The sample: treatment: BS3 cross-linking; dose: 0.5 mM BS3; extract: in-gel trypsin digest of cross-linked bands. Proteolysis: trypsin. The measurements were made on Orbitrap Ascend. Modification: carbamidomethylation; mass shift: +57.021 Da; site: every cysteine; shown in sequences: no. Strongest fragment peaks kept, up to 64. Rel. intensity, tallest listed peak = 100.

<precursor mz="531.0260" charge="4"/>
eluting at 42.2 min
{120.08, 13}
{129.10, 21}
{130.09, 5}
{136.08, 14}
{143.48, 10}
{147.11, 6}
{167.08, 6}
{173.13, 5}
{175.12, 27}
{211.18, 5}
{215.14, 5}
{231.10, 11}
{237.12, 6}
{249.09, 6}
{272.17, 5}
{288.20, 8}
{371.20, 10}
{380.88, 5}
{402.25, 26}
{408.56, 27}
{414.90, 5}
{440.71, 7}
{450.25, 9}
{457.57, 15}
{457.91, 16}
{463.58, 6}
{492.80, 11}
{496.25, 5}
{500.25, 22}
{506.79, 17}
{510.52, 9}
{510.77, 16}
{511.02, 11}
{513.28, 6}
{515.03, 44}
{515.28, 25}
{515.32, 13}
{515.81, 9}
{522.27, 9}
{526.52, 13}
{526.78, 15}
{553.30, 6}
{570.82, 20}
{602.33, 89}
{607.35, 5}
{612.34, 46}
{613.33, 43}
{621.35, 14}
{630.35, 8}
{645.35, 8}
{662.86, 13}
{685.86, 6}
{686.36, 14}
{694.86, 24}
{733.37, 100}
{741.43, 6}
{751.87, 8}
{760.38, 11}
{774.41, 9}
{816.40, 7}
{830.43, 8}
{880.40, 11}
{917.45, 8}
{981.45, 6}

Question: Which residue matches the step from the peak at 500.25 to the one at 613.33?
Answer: The peaks are 113.08 apart, matching leucine or isoleucine (L/I) with residue mass 113.08.

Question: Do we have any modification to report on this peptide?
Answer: Yes, the peptide bears oxidation on M12.

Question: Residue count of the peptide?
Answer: The peptide has 18 residues.

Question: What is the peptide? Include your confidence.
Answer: RVDELKGTLQTM[Oxidation]MAENIR [0.99]

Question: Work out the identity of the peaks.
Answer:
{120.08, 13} b2-17^2+
{129.10, 21} unassigned
{130.09, 5} unassigned
{136.08, 14} unassigned
{143.48, 10} unassigned
{147.11, 6} unassigned
{167.08, 6} unassigned
{173.13, 5} unassigned
{175.12, 27} y1
{211.18, 5} unassigned
{215.14, 5} int. TL
{231.10, 11} unassigned
{237.12, 6} unassigned
{249.09, 6} int. TM[Oxidation]
{272.17, 5} unassigned
{288.20, 8} y2
{371.20, 10} b3
{380.88, 5} b10^3+
{402.25, 26} y3
{408.56, 27} unassigned
{414.90, 5} unassigned
{440.71, 7} y7^2+
{450.25, 9} b8^2+
{457.57, 15} unassigned
{457.91, 16} unassigned
{463.58, 6} b12^3+
{492.80, 11} unassigned
{496.25, 5} unassigned
{500.25, 22} b4
{506.79, 17} b9^2+
{510.52, 9} unassigned
{510.77, 16} unassigned
{511.02, 11} unassigned
{513.28, 6} y4-18
{515.03, 44} parent-64^4+
{515.28, 25} parent-64^4+ iso1
{515.32, 13} unassigned
{515.81, 9} unassigned
{522.27, 9} unassigned
{526.52, 13} parent-18^4+
{526.78, 15} parent-17^4+
{553.30, 6} unassigned
{570.82, 20} b10^2+
{602.33, 89} y5
{607.35, 5} unassigned
{612.34, 46} b11-18^2+
{613.33, 43} b5
{621.35, 14} b11^2+
{630.35, 8} unassigned
{645.35, 8} unassigned
{662.86, 13} unassigned
{685.86, 6} b12-18^2+
{686.36, 14} b12-17^2+
{694.86, 24} b12^2+
{733.37, 100} y6
{741.43, 6} b6
{751.87, 8} b13-17^2+
{760.38, 11} b13^2+
{774.41, 9} unassigned
{816.40, 7} y7-64
{830.43, 8} unassigned
{880.40, 11} y7
{917.45, 8} b16^2+
{981.45, 6} y8

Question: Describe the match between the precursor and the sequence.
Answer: A theoretical m/z of 531.0252 puts the error at +1.5 ppm.

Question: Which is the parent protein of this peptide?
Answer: Chromosome condensation protein dpy-27 (dpy-27, P48996), residues 528 to 545.

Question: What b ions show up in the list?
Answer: b3, b4, b5, b6, b8, b9, b10, b11, b12, b13 and b16.